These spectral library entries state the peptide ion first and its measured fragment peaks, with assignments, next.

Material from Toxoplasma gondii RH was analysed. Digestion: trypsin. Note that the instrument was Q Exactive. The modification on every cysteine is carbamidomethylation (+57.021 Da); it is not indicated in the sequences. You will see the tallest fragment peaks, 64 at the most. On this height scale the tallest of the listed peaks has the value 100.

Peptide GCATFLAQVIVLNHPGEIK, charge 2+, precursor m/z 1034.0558
543.313	100 (y5)
1119.650	75 (y10)
1006.566	53 (y9)
1417.814	49 (y13)
907.497	47 (y8)
1218.718	42 (y11)
794.413	36 (y7)
1346.777	33 (y12)
632.282	30 (b6-H2O)
519.201	29 (b5-H2O)
680.371	25 (y6)
372.132	23 (b4-H2O)
218.059	23 (b2)
289.095	22 (b3)
703.321	22 (b7-H2O)
198.087	21
948.458	20 (b9)
390.143	19 (b4)
650.295	19 (b6)
721.332	17 (b7)
1530.897	17 (y14)
1329.752	16 (y12-NH3)
537.211	15 (b5)
347.170	14
428.191	14
260.196	13 (y2)
228.134	13 (int QV)
147.112	12 (y1)
302.150	10 (int ATF-H2O)
622.301	10 (a6)
930.446	10 (b9-H2O)
433.243	9 (int ATFL)
541.277	9
315.111	9
587.263	9
397.207	9 (int PGEI)
129.102	9 (y1-H2O)
284.122	8 (int PGE)
849.393	8 (b8)
590.238	8
120.081	8 (imm F)
1061.541	8 (b10)
320.160	8 (int ATF)
831.377	8 (b8-H2O)
662.362	8 (y6-H2O)
474.179	7
249.122	7 (int TF)
491.206	7
446.259	7 (y4)
875.513	7
509.216	7 (a5)
890.496	7
1025.551	7
860.462	7
839.487	7 (y15 2+)
693.337	6 (a7)
261.159	6 (int FL)
1677.959	6 (y15)
173.092	6 (int AT)
133.043	6 (imm C(cam))
313.187	6 (int LAQ)
175.086	6
311.171	6
362.205	6 (int TFL)
Confidence: 99%